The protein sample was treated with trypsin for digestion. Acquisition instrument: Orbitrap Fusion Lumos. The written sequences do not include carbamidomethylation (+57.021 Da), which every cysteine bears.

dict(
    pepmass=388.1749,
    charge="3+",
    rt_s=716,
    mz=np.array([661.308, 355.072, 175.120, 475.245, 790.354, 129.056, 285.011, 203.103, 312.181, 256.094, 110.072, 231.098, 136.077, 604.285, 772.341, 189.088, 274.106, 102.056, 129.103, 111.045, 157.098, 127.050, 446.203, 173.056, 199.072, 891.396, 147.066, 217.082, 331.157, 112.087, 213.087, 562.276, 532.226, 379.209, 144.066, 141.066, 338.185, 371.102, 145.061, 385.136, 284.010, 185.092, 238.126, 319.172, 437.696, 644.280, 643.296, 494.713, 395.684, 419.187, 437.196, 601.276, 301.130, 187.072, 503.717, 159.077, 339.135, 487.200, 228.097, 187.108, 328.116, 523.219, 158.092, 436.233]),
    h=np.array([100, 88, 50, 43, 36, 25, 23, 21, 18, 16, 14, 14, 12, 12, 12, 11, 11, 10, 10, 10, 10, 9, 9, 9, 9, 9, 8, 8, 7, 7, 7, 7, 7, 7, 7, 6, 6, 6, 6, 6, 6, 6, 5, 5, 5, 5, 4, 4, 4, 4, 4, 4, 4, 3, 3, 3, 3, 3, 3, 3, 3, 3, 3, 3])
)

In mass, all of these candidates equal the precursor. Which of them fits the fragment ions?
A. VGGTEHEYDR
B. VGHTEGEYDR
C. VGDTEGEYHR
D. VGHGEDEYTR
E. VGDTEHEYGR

Candidate C.

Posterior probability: 0.99
Assigned peaks: 175.120 [y1] | 312.181 [y2] | 475.245 [y3] | 238.126 [y3^2] | 604.285 [y4] | 661.308 [y5] | 331.157 [y5^2] | 790.354 [y6] | 395.684 [y6^2] | 891.396 [y7] | 446.203 [y7^2] | 503.717 [y8^2] | 532.226 [y9^2] | 157.098 [b2] | 494.713 [b9^2] | 158.092 [y1-NH3] | 643.296 [y5-H2O] | 644.280 [y5-NH3] | 772.341 [y6-H2O] | 437.196 [y7-H2O^2] | 437.696 [y7-NH3^2] | 523.219 [y9-H2O^2] | 129.103 [a2] | 145.061 [GD-CO internal] | 159.077 [EG-CO internal] | 173.056 [GD internal] | 187.072 [EG internal] | 189.088 [DT-CO internal] | 199.072 [DT-H2O internal] | 203.103 [TE-CO internal] | 213.087 [TE-H2O internal] | 217.082 [DT internal] | 231.098 [TE internal] | 256.094 [GDT-H2O internal] | 274.106 [GDT internal] | 301.130 [YH internal] | 102.056 [immonium E] | 110.072 [immonium H] | 112.087 [immonium R-NH3] | 136.077 [immonium Y]